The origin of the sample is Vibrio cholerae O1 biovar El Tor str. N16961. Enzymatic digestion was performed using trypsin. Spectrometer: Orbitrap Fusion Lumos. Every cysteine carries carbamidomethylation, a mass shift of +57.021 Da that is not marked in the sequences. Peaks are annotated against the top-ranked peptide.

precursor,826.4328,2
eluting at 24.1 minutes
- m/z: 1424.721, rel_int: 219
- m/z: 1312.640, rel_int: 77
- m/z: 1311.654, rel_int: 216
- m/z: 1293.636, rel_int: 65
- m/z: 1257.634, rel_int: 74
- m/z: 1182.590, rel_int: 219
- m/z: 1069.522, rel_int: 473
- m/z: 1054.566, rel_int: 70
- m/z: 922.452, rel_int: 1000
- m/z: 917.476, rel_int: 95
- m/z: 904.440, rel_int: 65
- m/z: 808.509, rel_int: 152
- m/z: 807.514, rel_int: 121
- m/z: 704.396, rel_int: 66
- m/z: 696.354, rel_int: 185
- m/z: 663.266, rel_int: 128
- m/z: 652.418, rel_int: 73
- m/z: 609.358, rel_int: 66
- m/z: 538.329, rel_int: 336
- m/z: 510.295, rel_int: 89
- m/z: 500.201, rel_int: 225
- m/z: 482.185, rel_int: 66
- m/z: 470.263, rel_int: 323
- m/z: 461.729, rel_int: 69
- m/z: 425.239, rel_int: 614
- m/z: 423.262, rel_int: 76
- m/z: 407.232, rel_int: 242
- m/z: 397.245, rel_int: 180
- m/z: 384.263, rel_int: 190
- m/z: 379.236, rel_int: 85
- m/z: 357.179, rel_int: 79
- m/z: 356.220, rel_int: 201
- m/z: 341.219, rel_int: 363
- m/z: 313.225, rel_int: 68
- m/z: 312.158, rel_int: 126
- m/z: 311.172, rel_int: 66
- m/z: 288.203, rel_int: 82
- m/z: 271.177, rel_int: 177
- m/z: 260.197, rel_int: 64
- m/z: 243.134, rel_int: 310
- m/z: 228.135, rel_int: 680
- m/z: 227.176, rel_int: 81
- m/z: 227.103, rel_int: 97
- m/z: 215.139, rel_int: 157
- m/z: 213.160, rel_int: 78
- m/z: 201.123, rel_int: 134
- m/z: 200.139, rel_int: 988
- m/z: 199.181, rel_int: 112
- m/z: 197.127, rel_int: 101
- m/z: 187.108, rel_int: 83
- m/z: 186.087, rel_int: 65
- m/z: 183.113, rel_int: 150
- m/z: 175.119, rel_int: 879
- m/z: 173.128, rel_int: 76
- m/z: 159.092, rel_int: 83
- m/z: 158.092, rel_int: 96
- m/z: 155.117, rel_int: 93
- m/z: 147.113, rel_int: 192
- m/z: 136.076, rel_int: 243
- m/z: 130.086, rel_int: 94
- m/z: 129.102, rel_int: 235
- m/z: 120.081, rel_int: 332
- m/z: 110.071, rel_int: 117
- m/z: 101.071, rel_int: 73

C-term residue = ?
Lysine, symbol K.

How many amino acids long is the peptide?
14 residues.

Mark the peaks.
147.113 y1; 260.197 y2; 423.262 y3; 696.354 y6; 922.452 y8; 461.729 y8^2; 1069.522 y9; 1182.590 y10; 1311.654 y11; 1424.721 y12; 228.135 b2; 341.219 b3; 470.263 b4; 129.102 y1-H2O; 130.086 y1-NH3; 904.440 y8-H2O; 1293.636 y11-H2O; 200.139 a2; 313.225 a3; 199.181 internal-IL-CO; 215.139 internal-LE-CO; 227.103 internal-PE; 227.176 internal-IL; 243.134 internal-LE; 356.220 internal-ILE; 500.201 internal-PESAD; 663.266 internal-PESADY; 120.081 imm F; 136.076 imm Y

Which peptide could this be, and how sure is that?
1) NILELFPESADYLK (0.99)